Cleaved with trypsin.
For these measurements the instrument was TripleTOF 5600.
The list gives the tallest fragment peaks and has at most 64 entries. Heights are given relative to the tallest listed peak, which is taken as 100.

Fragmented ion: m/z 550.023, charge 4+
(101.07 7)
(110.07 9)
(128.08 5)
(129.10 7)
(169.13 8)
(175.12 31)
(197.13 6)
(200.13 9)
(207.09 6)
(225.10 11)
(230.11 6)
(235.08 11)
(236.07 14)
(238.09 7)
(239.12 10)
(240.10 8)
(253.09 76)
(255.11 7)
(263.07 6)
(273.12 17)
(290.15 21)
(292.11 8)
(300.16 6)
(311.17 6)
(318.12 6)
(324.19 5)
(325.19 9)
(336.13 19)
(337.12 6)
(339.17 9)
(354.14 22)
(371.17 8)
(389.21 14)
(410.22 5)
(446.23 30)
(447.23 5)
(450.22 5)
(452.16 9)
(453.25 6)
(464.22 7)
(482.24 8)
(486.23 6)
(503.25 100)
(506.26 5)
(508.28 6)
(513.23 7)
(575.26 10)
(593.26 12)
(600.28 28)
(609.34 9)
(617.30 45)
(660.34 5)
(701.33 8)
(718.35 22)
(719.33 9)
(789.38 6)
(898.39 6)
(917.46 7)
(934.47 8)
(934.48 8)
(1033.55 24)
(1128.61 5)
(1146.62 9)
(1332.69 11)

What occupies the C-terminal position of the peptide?
Arginine (R)

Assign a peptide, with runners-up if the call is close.
DHTKPVQQVLADM(ox)TNGGVDR
How sure: very high

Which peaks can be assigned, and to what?
503.25 [y5], 253.09 [b2], 617.30 [y6], 175.12 [y1], 446.23 [y4], 600.28 [y6-17], 1033.55 [b9], 354.14 [b3], 718.35 [y7], 290.15 [y2], 336.13 [b3-18], 273.12 [y2-17], 389.21 [y3], 1332.69 [b12], 225.10 [a2], 235.08 [b2-18], 239.12 [internal HT], 609.34 [b11^2], 325.19 [internal PVQ], 110.07 [Imm-H], 1146.62 [b10], 701.33 [y7-17], 169.13 [internal PV-28], 482.24 [b4], 934.47 [b8], 464.22 [b4-18], 917.46 [b8-17], 101.07 [Imm-Q], 300.16 [internal LAD], 486.23 [y5-17], 789.38 [b7-17], 197.13 [internal PV], 263.07 [internal DM(ox)], 508.28 [b9-18^2], 660.34 [b6-18], 1128.61 [b10-18]

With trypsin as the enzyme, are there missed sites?
None.